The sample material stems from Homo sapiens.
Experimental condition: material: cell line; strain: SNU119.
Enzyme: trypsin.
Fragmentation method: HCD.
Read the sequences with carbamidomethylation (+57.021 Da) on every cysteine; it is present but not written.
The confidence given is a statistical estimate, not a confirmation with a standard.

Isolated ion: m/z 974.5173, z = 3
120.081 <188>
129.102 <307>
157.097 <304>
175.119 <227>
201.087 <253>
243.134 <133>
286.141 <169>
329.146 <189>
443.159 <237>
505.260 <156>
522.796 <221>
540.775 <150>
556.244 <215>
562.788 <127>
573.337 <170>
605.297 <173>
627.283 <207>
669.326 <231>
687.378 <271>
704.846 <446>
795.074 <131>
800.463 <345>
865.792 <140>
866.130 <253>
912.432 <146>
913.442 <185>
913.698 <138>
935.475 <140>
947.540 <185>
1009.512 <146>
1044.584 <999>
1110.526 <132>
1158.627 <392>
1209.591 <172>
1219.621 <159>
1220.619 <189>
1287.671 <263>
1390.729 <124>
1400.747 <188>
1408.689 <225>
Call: (+43.01)-LGDPAEYAHLVQAIIENPFLNGEVIR (99%)
Modified residues: carbamylation on the N-terminus; Molecular formula: C132H205N35O40; Mass error: +7.4 ppm; Intensity explained: 68%; Bonds covered: 15 of 25; Protein's organism: Homo sapiens; Order taken from the database: G2-D3, P4-L10, G22-I25
Explained peaks:
1044.584	y9
704.846	b13^2
1158.627	y10
800.463	y7
129.102	a1
157.097	b1
687.378	y6
1287.671	y11
201.087	AE internal
669.326	b12^2
175.119	y1
1408.689	b13
522.796	y9^2
329.146	b3
120.081	immonium F
1400.747	y12
947.540	y8
605.297	b11^2
1209.591	b11
573.337	y5
286.141	GEV internal
243.134	IE internal
1110.526	b10